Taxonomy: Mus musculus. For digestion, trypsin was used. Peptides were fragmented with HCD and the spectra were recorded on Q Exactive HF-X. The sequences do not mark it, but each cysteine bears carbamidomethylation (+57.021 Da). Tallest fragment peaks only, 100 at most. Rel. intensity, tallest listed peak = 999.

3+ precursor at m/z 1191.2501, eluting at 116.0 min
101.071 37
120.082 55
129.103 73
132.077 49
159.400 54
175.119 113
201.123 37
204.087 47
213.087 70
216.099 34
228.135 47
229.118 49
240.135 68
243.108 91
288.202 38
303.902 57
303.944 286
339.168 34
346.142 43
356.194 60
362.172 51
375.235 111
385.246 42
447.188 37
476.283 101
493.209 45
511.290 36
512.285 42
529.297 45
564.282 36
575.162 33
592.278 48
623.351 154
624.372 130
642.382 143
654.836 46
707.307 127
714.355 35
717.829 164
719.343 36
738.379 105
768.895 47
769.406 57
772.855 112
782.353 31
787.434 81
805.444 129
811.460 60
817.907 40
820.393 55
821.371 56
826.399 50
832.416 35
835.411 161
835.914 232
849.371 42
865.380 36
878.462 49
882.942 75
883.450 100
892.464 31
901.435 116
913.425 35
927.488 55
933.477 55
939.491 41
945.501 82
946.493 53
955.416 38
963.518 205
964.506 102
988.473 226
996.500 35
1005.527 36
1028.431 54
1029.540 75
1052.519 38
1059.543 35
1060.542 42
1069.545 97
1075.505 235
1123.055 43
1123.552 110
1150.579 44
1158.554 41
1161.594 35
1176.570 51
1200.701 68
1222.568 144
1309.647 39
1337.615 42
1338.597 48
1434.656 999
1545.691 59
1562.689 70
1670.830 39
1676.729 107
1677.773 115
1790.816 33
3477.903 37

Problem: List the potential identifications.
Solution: EKGTLLYGTPTM(ox)FVDILNQPDFSSYDFTSIR (0.99)

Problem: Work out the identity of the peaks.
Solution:
101.071  Q immonium
120.082  F immonium
175.119  y1
201.123  int. SI
213.087  int. PD
228.135  int. LN
229.118  int. DI
240.135  b2-H2O
243.108  int. NQ
288.202  y2
346.142  int. PTM(ox)
356.194  int. LNQ
362.172  int. FVD
375.235  y3
385.246  int. GTLL
447.188  int. TPTM(ox)
476.283  y4
493.209  int. PTM(ox)F
511.290  b5-H2O
529.297  b5
592.278  int. PTM(ox)FV
623.351  y5
624.372  b6-H2O
642.382  b6
654.836  b12^2+
707.307  int. PTM(ox)FVD
717.829  y12^2+
738.379  y6
768.895  b14-H2O^2+
772.855  y13-H2O^2+
787.434  b7-H2O
805.444  b7
826.399  b15-H2O^2+
835.411  b15^2+
835.914  b15^2+ isotope
882.942  b16-H2O^2+
883.450  b16-NH3^2+
901.435  y7
939.491  b17-H2O^2+
945.501  b9-H2O
946.493  b9-NH3
963.518  b9
988.473  y8
996.500  b18-H2O^2+
1005.527  b18^2+
1060.542  b19-H2O^2+
1069.545  b19^2+
1075.505  y9
1123.552  y19-H2O^2+
1222.568  y10
1337.615  y11
1434.656  y12
1545.691  y13-NH3